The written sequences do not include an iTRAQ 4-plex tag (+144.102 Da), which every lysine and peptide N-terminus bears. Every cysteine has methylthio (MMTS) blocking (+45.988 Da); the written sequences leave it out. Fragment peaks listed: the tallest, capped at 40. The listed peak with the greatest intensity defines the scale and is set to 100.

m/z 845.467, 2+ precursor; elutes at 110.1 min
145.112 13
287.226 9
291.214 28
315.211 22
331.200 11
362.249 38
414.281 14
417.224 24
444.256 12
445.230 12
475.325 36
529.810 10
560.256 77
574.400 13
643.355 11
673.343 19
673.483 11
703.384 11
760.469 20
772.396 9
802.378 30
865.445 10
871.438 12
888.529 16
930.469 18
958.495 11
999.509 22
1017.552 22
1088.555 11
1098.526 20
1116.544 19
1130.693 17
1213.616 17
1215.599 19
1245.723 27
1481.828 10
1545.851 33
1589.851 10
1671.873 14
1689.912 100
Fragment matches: 291.214 y1 +K, 362.249 y2 +A, 574.400 y4 +VL, 673.483 y5 +V, 1130.693 y9, 1245.723 y10 +D, 445.230 b3 +GGW, 560.256 b4 +D, 673.343 b5 +L, 802.378 b6 +E, 1116.544 b9 +QSV, 1215.599 b10 +V, 1098.526 b9-18
Top hit: GGWDLEQSVVLAK
Match confidence: firm
Modified residues: only the fixed ones; Theoretical neutral mass: 1688.9341 Da; Cleavages seen: 9 of 12; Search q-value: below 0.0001; Protein: NADH:flavin oxidoreductase/NADH oxidase (DN052_14770, A0A2W1KKF6); Organism: Acidithiobacillus ferrooxidans; Precursor neutral mass: 1688.919 Da

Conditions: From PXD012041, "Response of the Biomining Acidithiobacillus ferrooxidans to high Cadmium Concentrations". Derived from Acidithiobacillus ferrooxidans ATCC 53993. Sample conditions: strain: ATCC 53993; material: cells; itraq mix: control (114), adapted to 100 mM CdSO4 (115), 60 min shock in 75 mM CdSO4 (116). The digesting enzyme was trypsin. Note that the instrument was TripleTOF 5600.